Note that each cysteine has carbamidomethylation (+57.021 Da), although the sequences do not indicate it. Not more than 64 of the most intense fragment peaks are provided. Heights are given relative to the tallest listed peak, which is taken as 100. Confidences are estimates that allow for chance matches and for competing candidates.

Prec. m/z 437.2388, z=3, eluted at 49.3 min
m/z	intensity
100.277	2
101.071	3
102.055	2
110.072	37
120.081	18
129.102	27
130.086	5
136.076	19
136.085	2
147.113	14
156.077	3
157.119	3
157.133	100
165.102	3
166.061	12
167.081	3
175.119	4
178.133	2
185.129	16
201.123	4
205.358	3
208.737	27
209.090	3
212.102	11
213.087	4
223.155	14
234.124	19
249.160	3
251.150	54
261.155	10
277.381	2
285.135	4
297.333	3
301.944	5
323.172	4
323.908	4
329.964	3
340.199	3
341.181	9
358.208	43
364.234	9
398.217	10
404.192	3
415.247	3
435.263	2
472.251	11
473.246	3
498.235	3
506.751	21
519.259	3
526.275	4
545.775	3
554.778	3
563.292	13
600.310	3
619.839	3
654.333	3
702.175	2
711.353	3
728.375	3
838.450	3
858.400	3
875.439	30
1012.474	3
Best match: ALLHFQQNPNK (prob. 99%)
Chemical formula: C59H92N18O16
Theoretical neutral mass: 1308.6939 Da
Error: +0.5 ppm
Bond coverage: 10 of 10
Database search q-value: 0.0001
Order taken from the database: none
Peaks accounted for:
- y1, 147.113
- y2, 261.155
- y3, 358.208
- y4, 472.251
- y5, 600.310
- y6, 728.375
- y7, 875.439
- y8++, 506.751
- y9++, 563.292
- y10++, 619.839
- b2, 185.129
- b4, 435.263
- b7, 838.450
- y1-H2O, 129.102
- y1-NH3, 130.086
- y3-H2O, 340.199
- y3-NH3, 341.181
- y6-NH3, 711.353
- y7-NH3, 858.400
- y8-NH3++, 498.235
- y9-NH3++, 554.778
- a2, 157.133
- int. NP, 212.102
- int. LH-CO, 223.155
- int. LH, 251.150
- int. HF, 285.135
- int. LLH, 364.234
- int. LHF, 398.217
- int. FQQ, 404.192
- int. LHFQ, 526.275
- imm Q, 101.071
- imm H, 110.072
- imm F, 120.081

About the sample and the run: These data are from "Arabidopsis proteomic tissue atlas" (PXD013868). Species sampled: Arabidopsis thaliana. Tissues homogenized, trypsin digested; full proteome fractionated by hydrophilic strong anion exchange (24 fractions), phosphopeptides IMAC-enriched and basic RP fractionated; native SEC (Superose 6, 80 fractions); DDA on Q Exactive HF. Sample conditions: strain: Columbia-0; genotype: wild type. Cleaved with trypsin. The spectra come from Q Exactive HF, and fragmentation was by HCD.